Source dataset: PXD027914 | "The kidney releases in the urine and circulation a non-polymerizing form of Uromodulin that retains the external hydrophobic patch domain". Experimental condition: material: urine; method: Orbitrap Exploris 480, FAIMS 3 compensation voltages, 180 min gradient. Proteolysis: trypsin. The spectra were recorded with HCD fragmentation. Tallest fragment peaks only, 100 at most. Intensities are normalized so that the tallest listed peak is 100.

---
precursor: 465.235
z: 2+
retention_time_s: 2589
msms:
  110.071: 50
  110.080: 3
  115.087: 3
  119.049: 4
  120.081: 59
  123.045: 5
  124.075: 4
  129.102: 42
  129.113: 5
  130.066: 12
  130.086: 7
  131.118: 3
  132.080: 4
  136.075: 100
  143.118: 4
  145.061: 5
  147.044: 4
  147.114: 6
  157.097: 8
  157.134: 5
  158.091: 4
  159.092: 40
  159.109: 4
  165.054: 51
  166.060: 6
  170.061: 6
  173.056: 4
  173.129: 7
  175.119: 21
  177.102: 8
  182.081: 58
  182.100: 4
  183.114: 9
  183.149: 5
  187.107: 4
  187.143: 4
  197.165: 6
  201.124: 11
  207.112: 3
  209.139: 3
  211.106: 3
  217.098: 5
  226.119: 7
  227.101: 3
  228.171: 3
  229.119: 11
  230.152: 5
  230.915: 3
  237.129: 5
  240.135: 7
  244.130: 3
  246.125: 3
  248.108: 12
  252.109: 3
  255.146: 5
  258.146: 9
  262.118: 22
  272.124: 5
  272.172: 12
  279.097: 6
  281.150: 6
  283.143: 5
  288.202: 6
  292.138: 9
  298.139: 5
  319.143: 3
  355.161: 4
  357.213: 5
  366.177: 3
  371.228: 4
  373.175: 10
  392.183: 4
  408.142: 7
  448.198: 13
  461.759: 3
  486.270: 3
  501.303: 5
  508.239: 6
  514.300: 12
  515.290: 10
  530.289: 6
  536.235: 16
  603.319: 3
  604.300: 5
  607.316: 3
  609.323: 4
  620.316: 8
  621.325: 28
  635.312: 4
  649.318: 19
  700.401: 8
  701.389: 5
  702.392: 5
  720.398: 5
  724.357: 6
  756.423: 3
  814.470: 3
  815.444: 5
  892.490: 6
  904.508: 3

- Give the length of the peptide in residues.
  It has 7 residues.

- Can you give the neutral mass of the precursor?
  928.455 Da, from (m/z − 1.00728) × 2.

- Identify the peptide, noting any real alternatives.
  KEDYIVY
Confidence: 95%
Other candidates: n/a

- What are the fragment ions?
  136.075 [Y immonium], 182.081 [y1+], 621.325 [a5+], 649.318 [b5+], 536.235 [b4+], 373.175 [b3+], 258.146 [b2+], 408.142 [internal EDY], 240.135 [b2-H2O+], 281.150 [y2+], 508.239 [a4+], 230.152 [a2+], 392.183 [internal DYI], 355.161 [b3-H2O+]